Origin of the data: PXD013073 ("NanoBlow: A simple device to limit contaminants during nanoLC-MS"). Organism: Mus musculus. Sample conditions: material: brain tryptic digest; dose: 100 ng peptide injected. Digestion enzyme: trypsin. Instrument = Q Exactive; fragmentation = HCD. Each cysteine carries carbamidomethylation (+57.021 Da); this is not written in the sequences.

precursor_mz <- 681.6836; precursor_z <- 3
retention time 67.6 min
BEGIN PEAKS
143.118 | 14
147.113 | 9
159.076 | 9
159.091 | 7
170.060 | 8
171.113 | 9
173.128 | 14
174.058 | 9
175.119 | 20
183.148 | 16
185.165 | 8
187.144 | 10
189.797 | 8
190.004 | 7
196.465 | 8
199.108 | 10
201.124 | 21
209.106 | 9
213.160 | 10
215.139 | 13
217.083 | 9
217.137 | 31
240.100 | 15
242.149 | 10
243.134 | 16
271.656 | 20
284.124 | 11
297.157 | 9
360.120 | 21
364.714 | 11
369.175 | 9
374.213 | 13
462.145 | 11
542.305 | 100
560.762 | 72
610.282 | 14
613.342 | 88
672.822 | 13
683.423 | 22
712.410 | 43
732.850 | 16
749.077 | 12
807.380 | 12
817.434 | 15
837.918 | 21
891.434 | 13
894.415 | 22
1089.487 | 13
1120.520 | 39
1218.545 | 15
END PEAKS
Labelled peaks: 175.12 is y1 +R; 374.21 is y3 +QA; 542.31 is y5 +PA; 271.66 is y5^2; 613.34 is y6 +A; 712.41 is y7 +V; 159.08 is b2 +SA; 1218.55 is b12; 369.18 is b4-17; 297.16 is internal-PAQ
Assignment: SALNSESASELELVAPAQAR (confidence 90%)
Modifications: none
Molecular formula: C85H143N25O33
Calculated monoisotopic mass: 2042.0280 Da
Precursor error: +0.5 ppm
Cleavages seen: 7 of 19
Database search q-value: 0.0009
Protein match: PEX5-related protein (Pex5l, Q8C437)
Protein positions: 166-185
Precursor neutral mass: 2042.029 Da
Order not fixed by the main ion series: S1-A2, L3-E12, P16-A17, Q18-A19